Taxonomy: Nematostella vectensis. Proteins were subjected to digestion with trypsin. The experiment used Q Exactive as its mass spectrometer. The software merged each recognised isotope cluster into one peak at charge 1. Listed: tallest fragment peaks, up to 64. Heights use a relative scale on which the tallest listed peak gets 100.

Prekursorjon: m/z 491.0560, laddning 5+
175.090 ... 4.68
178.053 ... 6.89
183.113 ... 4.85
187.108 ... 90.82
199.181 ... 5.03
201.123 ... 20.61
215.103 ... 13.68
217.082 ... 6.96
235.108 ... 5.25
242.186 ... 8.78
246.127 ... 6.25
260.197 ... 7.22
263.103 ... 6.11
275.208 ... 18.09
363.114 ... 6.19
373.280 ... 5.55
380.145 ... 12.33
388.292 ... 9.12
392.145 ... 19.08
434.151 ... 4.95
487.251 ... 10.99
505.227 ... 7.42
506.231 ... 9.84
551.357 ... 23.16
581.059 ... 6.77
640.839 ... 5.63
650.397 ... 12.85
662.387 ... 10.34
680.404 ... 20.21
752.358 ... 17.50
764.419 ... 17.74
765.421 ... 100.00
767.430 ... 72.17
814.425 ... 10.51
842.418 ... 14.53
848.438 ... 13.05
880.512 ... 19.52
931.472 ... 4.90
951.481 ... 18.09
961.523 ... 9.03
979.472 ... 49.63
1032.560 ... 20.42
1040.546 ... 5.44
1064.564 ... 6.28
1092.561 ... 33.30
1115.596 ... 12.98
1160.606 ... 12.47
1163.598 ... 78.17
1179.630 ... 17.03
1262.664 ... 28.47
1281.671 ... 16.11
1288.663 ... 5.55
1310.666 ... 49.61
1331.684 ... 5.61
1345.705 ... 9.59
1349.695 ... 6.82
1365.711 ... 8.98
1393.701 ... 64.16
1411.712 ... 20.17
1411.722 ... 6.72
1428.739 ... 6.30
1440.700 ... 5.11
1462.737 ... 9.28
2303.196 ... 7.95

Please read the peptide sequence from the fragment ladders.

The precursor appears at m/z 491.0560 with charge 5+; its neutral mass is 2450.244 Da.

In the y series, reading runs from the C-terminus and begins at water plus a proton (19.018):
y2 275.208: +256.190 = a gap consistent with K + K
y3 388.292: +113.084 = L/I
y4 551.357: +163.065 = Y
y5 680.404: +129.047 = E
y6 767.430: +87.026 = S
y7 880.512: +113.082 = L/I
y8 1040.546: +160.034 = C(+57.02)
y10 1288.663: +248.117 = tentatively F + T, order unknown
Going from the last y ion to the whole peptide (MH+): 1162.59 = a stretch that the mass alone does not identify

b series, N-terminal residue first, counted from a proton (1.007):
b? 842.418: +841.411 = a stretch that the mass alone does not identify
b? 979.472: +137.054 = H
b? 1092.561: +113.089 = L/I
b? 1163.598: +71.037 = A
b? 1310.666: +147.068 = F
b? 1411.712: +101.046 = T

Result: <gap 841.411>HLAFTC[+57.0215]LSEYL<gap 256.190>, incomplete where a mass is shown. Leu and Ile weigh the same, so both are written L.

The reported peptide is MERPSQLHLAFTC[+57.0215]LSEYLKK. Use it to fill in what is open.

841.411: MERPSQL, 841.412 by calculation
256.190: KK, 256.190 by calculation
Peptide mass: 2450.245 Da (calculated).

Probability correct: 0.99
Peaks accounted for: 183.11 (internal LS-H2O) | 201.12 (internal LS) | 217.08 (internal SE) | 242.19 (internal LK) | 275.21 (y2) | 380.15 (internal SEY) | 388.29 (y3) | 551.36 (y4) | 662.39 (y5-H2O) | 680.40 (y5) | 767.43 (y6) | 814.43 (a7) | 842.42 (b7) | 880.51 (y7) | 951.48 (a8) | 979.47 (b8) | 1040.55 (y8) | 1064.56 (a9) | 1092.56 (b9) | 1160.61 (y19 2+) | 1163.60 (b10) | 1288.66 (y10) | 1310.67 (b11) | 1393.70 (b12-H2O) | 1411.71 (b12) | 2303.20 (y19-NH3)